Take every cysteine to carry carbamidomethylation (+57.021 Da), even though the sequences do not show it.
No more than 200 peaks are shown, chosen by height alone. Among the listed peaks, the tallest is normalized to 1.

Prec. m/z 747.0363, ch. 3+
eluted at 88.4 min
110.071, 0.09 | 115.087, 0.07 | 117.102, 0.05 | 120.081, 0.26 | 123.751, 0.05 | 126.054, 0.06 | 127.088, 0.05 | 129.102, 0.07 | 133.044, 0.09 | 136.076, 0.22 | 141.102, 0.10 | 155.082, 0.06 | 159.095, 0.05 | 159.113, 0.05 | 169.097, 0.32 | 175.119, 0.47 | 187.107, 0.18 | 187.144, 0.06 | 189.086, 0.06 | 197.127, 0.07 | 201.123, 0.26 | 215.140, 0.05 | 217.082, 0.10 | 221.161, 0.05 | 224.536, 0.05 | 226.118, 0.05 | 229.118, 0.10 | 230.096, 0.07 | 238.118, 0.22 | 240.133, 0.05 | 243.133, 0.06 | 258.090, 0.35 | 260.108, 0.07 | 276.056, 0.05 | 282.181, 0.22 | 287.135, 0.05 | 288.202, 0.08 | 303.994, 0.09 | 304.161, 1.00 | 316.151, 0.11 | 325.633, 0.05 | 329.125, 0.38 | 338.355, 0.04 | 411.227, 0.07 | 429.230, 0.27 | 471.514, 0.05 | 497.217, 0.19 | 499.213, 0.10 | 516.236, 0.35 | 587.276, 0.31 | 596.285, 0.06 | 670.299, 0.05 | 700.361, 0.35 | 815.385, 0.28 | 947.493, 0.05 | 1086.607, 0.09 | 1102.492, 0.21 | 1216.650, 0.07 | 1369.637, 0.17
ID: LSVEIPCAPAVSEADLAPDER (firm)
PTMs: only the fixed ones; Elemental formula: C95H155N25O35S; Monoisotopic mass: 2238.0838 Da; Mass error: +1.5 ppm; Share of listed intensity explained: 74%; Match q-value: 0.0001; From protein: Microtubule-associated protein (MAP2, A0ABI7YUH5); Location: 1343-1363; Organism: Felis catus; Neutral mass: 2238.087 Da
What each peak is:
y1 175.119
y2 304.161
y4 516.236
y5 587.276
y6 700.361
y7 815.385
y10 1102.492
y13 1369.637
b2 201.123
b4 429.230
y2-NH3 287.135
y4-NH3 499.213
b3-H2O 282.181
b4-H2O 411.227
AP-CO internal 141.102
SV-CO internal 159.113
AP internal 169.097
SV internal 187.107
SE-CO internal 189.086
SE internal 217.082
VE internal 229.118
PC-CO internal 230.096
APA internal 240.133
EI internal 243.133
PC internal 258.090
SVE internal 316.151
PCA internal 329.125
PCAPA internal 497.217
PCAPAV internal 596.285
imm. C(cam) 133.044

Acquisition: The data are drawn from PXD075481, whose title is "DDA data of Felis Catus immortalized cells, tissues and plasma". Sample origin: Felis catus. Cleavage enzyme: trypsin. Data were collected with HCD fragmentation on Q Exactive HF.